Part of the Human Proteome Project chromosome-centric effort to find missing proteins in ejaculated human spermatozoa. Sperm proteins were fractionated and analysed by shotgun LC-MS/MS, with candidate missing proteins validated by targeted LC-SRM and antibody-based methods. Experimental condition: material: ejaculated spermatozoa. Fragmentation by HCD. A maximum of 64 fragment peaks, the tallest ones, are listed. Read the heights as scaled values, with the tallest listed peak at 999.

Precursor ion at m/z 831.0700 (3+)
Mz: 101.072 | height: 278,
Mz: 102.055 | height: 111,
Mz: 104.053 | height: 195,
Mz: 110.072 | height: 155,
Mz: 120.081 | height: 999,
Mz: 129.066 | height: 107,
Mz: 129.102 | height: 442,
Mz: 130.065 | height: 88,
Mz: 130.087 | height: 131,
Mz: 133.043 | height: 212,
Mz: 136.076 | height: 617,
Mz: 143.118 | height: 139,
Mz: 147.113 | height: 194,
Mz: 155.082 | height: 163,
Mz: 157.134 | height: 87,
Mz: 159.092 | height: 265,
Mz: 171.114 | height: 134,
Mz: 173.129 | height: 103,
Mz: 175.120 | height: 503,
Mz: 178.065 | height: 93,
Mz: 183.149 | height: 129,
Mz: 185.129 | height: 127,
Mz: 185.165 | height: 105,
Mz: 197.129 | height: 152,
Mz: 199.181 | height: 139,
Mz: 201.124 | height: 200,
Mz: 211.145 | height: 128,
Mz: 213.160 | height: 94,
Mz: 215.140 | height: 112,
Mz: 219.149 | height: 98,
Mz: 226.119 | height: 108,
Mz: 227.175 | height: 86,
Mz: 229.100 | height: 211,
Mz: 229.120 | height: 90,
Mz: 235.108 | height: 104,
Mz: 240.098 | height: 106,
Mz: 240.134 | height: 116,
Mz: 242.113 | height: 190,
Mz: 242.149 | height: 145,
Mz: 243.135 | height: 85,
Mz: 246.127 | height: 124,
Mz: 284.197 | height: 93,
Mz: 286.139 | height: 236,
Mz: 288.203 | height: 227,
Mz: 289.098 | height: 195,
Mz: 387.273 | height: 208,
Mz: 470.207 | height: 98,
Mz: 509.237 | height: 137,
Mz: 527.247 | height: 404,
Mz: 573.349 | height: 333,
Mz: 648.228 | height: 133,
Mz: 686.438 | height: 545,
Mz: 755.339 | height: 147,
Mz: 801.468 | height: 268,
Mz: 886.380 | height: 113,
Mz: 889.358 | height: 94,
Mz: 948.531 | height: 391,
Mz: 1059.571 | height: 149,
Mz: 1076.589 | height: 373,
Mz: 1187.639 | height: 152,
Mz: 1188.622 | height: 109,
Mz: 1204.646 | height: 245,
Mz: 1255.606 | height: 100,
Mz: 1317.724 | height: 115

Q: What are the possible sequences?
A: LGDPGSPMMC[Carbamidomethyl]QLQQFDLWVLR (prob. 99%)

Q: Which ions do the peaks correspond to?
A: y1 175.120, y2 288.203, y3 387.273, y4 573.349, y5 686.438, y6 801.468, y7 948.531, y8 1076.589, y9 1204.646, y10 1317.724, b2 171.114, b3 286.139, b6 527.247, b8 755.339, b9 886.380, y8-NH3 1059.571, y9-NH3 1187.639, b6-H2O 509.237, a2 143.118, internal PG 155.082, internal VL-CO 185.165, internal DL-CO 201.124, internal VL 213.160, internal PM 229.100, internal DL 229.120, internal PGS 242.113, internal QL 242.149, internal C[Carbamidomethyl]Q 289.098, internal PGSPM 470.207, internal PMMC[Carbamidomethyl]Q 648.228, imm Q 101.072, imm M 104.053, imm F 120.081, imm C(cam) 133.043, imm W 159.092

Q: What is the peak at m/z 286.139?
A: Peak at m/z 286.139, assigned b3: the first 3 residues (LGD), charge 1+.

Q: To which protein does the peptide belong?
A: Inactive serine protease 54 (PRSS54, Q6PEW0), residues 218 to 238.